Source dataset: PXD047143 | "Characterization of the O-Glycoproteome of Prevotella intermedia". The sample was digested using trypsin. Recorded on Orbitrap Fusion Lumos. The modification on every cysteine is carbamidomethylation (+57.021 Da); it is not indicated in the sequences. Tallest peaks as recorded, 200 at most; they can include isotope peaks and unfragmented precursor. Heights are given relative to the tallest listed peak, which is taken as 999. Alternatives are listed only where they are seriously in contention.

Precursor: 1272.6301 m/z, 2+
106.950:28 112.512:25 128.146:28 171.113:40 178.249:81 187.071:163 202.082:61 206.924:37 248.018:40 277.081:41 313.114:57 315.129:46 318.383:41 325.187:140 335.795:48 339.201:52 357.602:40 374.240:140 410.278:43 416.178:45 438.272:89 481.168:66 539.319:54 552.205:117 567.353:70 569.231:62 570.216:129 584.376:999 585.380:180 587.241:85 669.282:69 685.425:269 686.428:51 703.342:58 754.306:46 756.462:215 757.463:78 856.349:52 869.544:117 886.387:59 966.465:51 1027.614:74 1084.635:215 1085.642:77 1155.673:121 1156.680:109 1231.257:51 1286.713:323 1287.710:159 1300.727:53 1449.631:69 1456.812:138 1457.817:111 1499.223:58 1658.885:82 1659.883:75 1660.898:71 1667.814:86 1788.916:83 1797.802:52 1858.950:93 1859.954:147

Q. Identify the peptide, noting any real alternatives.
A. SNAGEGAVAESDGIMAGSALATPINLK
How sure: 0.99

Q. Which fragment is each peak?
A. 171.113 = internal AV; 187.071 = internal GE; 202.082 = b2; 313.114 = b4-NH3; 315.129 = internal AGEG; 325.187 = internal PIN; 374.240 = y3; 438.272 = internal PINL; 567.353 = y5-NH3; 569.231 = b7-H2O; 570.216 = b7-NH3; 584.376 = y5; 585.380 = y5 isotope; 587.241 = b7; 669.282 = b8-NH3; 685.425 = y6; 686.428 = y6 isotope; 756.462 = y7; 757.463 = y7 isotope; 869.544 = y8; 886.387 = b10; 1027.614 = y10; 1084.635 = y11; 1085.642 = y11 isotope; 1155.673 = y12; 1156.680 = y12 isotope; 1286.713 = y13; 1287.710 = y13 isotope; 1456.812 = y15; 1457.817 = y15 isotope; 1658.885 = y17; 1659.883 = y17 isotope; 1660.898 = y17 2nd isotope; 1858.950 = y19; 1859.954 = y19 isotope

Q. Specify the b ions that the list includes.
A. b2, b7 and b10.

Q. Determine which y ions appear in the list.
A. y3, y5, y6, y7, y8, y10, y11, y12, y13, y15, y17 and y19.